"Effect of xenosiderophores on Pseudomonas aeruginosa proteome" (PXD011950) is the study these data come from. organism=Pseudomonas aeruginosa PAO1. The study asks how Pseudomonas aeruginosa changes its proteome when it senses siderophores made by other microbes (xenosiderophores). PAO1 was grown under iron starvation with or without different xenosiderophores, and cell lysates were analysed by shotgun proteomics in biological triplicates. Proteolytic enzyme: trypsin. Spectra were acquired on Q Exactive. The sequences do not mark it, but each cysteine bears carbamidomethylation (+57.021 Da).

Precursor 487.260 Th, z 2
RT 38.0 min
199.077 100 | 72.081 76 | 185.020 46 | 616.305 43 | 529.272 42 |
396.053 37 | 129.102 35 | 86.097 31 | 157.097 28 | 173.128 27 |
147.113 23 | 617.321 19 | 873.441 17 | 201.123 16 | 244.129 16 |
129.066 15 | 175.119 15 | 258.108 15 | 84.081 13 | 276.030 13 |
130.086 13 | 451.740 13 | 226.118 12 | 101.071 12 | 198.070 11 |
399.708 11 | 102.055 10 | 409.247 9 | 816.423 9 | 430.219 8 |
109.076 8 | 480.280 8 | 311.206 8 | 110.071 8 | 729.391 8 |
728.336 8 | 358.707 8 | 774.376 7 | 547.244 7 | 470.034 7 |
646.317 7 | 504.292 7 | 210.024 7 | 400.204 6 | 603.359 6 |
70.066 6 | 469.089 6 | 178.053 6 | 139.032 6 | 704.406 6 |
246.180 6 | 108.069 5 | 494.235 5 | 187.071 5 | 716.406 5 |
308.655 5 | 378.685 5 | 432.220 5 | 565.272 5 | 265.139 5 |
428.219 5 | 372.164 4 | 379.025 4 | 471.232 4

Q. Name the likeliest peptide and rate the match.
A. AGEVHAYVK, probability 0.99

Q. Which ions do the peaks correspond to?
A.
y1+: 147.113
y2+: 246.180
y3+: 409.247
y4+: 480.280
y6+: 716.406
y6++: 358.707
y8++: 451.740
b2+: 129.066
b3+: 258.108
b5+: 494.235
b6+: 565.272
b7+: 728.336
y1-H2O+: 129.102
y1-NH3+: 130.086
a2+: 101.071
int. HAY: 372.164
int. VHAY: 471.232
immonium V: 72.081
immonium K-NH3: 84.081
immonium E: 102.055
immonium H: 110.071
Another precursor seems to contribute: VGSLSPQER, 2+, precursor 486.76. Ions: b2+ 157.097, y1+ 175.119, b3+ 244.129, y3+ 432.220, y4+ 529.272, y5+ 616.305, y6+ 729.391, y7+ 816.423, y8+ 873.441